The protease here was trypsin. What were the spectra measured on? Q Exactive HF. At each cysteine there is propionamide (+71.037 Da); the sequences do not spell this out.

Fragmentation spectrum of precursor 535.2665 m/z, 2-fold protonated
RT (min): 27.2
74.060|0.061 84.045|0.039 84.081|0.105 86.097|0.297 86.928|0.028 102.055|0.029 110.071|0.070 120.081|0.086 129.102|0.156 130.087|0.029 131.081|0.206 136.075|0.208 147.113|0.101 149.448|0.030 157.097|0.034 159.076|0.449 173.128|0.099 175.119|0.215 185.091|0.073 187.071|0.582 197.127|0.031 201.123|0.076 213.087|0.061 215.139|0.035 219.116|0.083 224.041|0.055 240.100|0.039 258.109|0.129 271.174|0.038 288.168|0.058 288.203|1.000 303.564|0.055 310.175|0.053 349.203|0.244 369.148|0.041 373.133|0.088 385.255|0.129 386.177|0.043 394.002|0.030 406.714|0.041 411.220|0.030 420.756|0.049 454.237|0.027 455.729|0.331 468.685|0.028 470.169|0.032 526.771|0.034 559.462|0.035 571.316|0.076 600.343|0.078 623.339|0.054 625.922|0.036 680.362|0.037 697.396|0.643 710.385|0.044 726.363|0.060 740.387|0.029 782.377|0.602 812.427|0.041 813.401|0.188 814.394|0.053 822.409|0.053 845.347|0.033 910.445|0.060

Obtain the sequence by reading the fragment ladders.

Precursor m/z 535.2665 at 2+ works out to 1068.518 Da neutral mass.

Series: y; read from: C-terminus; start: water plus a proton (19.018):
y1 175.119: +156.101 = R
y2 288.203: +113.084 = L/I
y3 385.255: +97.052 = P
y5 600.343: +215.088 = a gap that fits N + T, or Q + S (order open)
y6 697.396: +97.053 = P
y7 812.427: +115.031 = D
Last y ion to MH+: 257.10 = a gap that fits A + W, or E + Q (order open)

The b series goes from the N-terminus, and its starting value is a proton (1.007):
b? 187.071: +186.064 = a gap that fits W, or A + D, or E + G (order open)
b? 258.109: +71.038 = A
b? 373.133: +115.024 = D

Partial sequence: <186.064>ADP<215.088>PLR. Any L could be I.

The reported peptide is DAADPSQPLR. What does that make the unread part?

- DA: calculated 186.064, observed 186.064
- SQ: calculated 215.091, observed 215.088
The peptide's calculated mass is 1068.520 Da.

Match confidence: almost certain, 99%
Annotation:
Q-NH3 immonium 84.045
L/I immonium 86.097
PS-CO internal 157.097
a2 159.076
y1 175.119
PS internal 185.091
b2 187.071
DP internal 213.087
b3-H2O 240.100
b3 258.109
y2-NH3 271.174
y2 288.203
y6^2 349.203
b4 373.133
y3 385.255
y7^2 406.714
y5 600.343
y6-NH3 680.362
y6 697.396
y7 812.427